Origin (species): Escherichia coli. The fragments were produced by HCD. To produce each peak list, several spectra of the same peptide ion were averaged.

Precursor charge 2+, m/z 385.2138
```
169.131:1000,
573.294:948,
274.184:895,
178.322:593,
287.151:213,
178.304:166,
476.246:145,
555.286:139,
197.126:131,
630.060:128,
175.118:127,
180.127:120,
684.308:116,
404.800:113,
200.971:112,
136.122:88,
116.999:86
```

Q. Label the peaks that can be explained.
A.
a2	169.131
y5	573.294
y2	274.184
y5^2	287.151
y4	476.246
y5-H2O	555.286
b2	197.126
y1	175.118

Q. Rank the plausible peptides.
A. PVPSDVR (confidence 0.99)

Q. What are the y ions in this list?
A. y1, y2, y4 and y5.